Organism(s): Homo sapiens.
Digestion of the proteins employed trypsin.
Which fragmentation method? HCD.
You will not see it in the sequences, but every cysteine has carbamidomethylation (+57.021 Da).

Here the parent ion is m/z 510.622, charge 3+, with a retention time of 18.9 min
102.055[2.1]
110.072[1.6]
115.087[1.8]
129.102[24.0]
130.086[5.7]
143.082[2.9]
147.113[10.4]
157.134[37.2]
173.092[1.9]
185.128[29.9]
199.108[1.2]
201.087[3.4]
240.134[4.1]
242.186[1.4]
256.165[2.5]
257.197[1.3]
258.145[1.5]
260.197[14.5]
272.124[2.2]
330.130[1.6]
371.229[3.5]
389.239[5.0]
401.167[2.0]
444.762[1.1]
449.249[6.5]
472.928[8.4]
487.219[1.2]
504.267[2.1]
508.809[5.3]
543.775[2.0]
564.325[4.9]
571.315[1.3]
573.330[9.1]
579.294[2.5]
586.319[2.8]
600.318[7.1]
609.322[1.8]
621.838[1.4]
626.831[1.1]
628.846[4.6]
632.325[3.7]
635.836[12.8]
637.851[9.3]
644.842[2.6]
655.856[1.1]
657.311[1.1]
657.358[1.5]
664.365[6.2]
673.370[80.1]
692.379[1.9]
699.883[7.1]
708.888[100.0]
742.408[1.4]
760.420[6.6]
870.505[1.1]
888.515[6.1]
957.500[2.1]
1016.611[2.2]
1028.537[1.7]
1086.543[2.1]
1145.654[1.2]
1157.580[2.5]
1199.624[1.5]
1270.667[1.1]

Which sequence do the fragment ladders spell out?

Precursor: m/z 510.622; charge: 3+; neutral mass: 1528.844 Da.

Starting from water plus a proton (19.018), the y series reads from the C-terminus:
y1 147.113: +128.095 = K
y2 260.197: +113.084 = L/I
y3 389.239: +129.042 = E
y4 504.267: +115.028 = D
y5 632.325: +128.058 = Q
y6 760.420: +128.095 = K
y7 888.515: +128.095 = K
y8 1016.611: +128.096 = K
y9 1145.654: +129.043 = E
From the end of the y ladder to the whole peptide (MH+): 384.20 = an unassigned stretch

b series | from N-terminus | start H+ (1.007):
b2 185.128: +184.121 = tentatively A + L/I, order unknown
b3 256.165: +71.037 = A
b ion 1270.667: +1014.502 = an unassigned stretch
Taking water and the last b ion from MH+ leaves 241.17 = tentatively K + L/I, order unknown

Given the precursor mass, the b ion at 256.165 and the y ion at 1145.654 break bonds that are 129.04 apart: E

Putting the steps together: (184.121 Da)AEEKKKQDELK. This is not a full sequence. Each L may be isoleucine.

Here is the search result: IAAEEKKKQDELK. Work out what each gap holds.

184.121 Da is IA, whose residues add up to 184.121.
Total: 1528.846 Da calculated, 1528.844 Da from the precursor.

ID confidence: high, 99%
Annotation: 708.89 (y12²⁺), 673.37 (y11²⁺), 157.13 (a2), 185.13 (b2), 129.10 (y1-H2O), 260.20 (y2), 635.84 (b11²⁺), 147.11 (y1), 637.85 (y10²⁺), 573.33 (y9²⁺), 472.93 (y12³⁺), 699.88 (y12-H2O²⁺), 760.42 (y6), 449.25 (y11³⁺), 664.37 (y11-H2O²⁺), 888.52 (y7), 130.09 (y1-NH3), 508.81 (y8²⁺), 389.24 (y3), 564.33 (y9-H2O²⁺), 628.85 (y10-H2O²⁺), 240.13 (internal EK-H2O), 632.33 (y5), 371.23 (y3-H2O), 201.09 (internal AE), 143.08 (internal AA), 256.17 (b3), 272.12 (internal AAE), 1016.61 (y8), 504.27 (y4), 102.06 (imm. E), 401.17 (internal AAEE), 173.09 (internal AE-CO), 692.38 (b12²⁺), 115.09 (internal AA-CO), 330.13 (internal AEE), 258.15 (internal EK), 742.41 (y6-H2O), 242.19 (y2-H2O), 257.20 (internal KK), 571.32 (b10²⁺), 1145.65 (y9), 626.83 (b11-H2O²⁺), 444.76 (y7²⁺), 870.51 (y7-H2O), 1270.67 (b11)